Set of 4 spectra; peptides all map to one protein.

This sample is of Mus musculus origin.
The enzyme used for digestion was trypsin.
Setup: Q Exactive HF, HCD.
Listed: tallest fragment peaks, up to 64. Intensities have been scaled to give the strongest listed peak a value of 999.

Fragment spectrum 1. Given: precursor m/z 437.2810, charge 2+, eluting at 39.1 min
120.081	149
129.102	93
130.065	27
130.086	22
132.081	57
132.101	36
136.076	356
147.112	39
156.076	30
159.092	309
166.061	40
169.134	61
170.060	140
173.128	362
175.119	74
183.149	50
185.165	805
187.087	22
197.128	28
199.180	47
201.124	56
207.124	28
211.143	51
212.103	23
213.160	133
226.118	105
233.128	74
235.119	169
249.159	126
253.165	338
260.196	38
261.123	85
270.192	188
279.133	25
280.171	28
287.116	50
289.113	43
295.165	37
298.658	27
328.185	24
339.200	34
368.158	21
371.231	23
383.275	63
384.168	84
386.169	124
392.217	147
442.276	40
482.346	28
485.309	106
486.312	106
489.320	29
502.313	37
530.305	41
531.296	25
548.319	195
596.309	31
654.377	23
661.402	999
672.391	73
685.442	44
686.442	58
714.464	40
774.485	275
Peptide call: VILRPYL [99%]
Fragment annotation: 661.402 (y5), 185.165 (a2), 136.076 (immonium Y), 774.485 (y6), 548.319 (y4), 270.192 (int(LR)), 392.217 (y3), 213.160 (b2), 261.123 (int(PY)), 233.128 (int(PY-CO)), 383.275 (int(ILR)), 530.305 (y4-H2O), 295.165 (y2), 132.101 (y1), 482.346 (b4), 531.296 (y4-NH3)

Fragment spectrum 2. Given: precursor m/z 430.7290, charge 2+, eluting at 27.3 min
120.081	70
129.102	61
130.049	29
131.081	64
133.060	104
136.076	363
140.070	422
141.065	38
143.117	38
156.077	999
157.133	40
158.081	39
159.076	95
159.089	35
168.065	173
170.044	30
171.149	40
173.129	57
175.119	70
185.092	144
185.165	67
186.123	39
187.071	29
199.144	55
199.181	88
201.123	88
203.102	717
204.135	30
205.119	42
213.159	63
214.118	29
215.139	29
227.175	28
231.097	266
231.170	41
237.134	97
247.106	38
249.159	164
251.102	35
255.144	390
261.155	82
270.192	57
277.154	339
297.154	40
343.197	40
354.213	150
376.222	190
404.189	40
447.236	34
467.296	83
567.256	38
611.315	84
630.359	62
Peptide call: TEYLVVH [98%]
Fragment annotation: 156.077 (y1), 203.102 (a2), 255.144 (y2), 136.076 (immonium Y), 277.154 (int(YL)), 231.097 (b2), 376.222 (int(YLV)), 249.159 (int(YL-CO)), 354.213 (y3), 237.134 (y2-H2O), 467.296 (y4), 185.165 (int(LV-CO)), 213.159 (int(LV)), 630.359 (y5), 199.144 (int(VV)), 171.149 (int(VV-CO))

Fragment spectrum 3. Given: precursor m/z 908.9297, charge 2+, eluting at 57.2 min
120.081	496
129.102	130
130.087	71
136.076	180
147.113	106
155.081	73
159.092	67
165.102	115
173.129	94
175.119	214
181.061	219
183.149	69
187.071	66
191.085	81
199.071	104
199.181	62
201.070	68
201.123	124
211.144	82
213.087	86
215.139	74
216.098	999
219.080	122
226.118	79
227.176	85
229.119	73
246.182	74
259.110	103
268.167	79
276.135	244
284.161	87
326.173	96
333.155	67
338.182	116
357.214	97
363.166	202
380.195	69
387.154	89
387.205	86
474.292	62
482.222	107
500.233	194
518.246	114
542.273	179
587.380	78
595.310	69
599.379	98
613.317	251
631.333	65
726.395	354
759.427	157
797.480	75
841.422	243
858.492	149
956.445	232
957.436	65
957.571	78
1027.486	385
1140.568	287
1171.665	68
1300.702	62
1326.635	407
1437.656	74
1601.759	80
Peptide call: SQFQGELADDLAGFYR [99%]
Fragment annotation: 216.098 (b2), 120.081 (immonium F), 1326.635 (y12), 1027.486 (y9), 726.395 (y6), 1140.568 (y10), 613.317 (y5), 276.135 (int(QF)), 841.422 (y7), 956.445 (y8), 175.119 (y1), 363.166 (b3), 136.076 (immonium Y), 542.273 (y4), 201.123 (int(DL-CO)), 338.182 (y2), 199.071 (b2-NH3), 1601.759 (y14), 1437.656 (y13-NH3), 229.119 (int(DL)), 333.155 (int(FQG)), 187.071 (int(GE))

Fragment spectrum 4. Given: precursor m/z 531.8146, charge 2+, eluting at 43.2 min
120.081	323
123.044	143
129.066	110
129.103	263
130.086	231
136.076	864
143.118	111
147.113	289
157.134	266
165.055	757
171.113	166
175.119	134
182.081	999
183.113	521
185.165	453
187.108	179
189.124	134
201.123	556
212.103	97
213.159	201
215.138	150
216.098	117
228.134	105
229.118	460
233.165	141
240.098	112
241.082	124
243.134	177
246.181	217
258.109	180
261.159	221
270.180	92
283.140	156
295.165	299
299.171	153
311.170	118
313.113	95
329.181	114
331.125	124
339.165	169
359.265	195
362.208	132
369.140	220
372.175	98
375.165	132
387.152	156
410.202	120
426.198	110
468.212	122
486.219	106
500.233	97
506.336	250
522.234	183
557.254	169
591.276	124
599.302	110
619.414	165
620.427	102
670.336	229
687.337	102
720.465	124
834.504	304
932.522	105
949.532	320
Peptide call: LDNTLFLVK [99%]
Fragment annotation: 201.123 (a2), 229.118 (b2), 120.081 (immonium F), 949.532 (y8), 834.504 (y7), 147.113 (y1), 129.103 (y1-H2O), 506.336 (y4), 130.086 (y1-NH3), 246.181 (y2), 359.265 (y3), 619.414 (y5), 362.208 (int(TLF)), 720.465 (y6), 331.125 (int(DNT)), 311.170 (int(NTL-H2O)), 329.181 (int(NTL)), 426.198 (b4-H2O), 932.522 (y8-NH3), 687.337 (b6-NH3), 313.113 (int(DNT-H2O))

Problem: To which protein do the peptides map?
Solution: Aminopeptidase N (Anpep, P97449).

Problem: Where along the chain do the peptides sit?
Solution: VILRPYL (87-93), TEYLVVH (159-165), SQFQGELADDLAGFYR (180-195), LDNTLFLVK (679-687).

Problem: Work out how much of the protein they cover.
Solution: Together they cover 39 out of 966 residues (4%).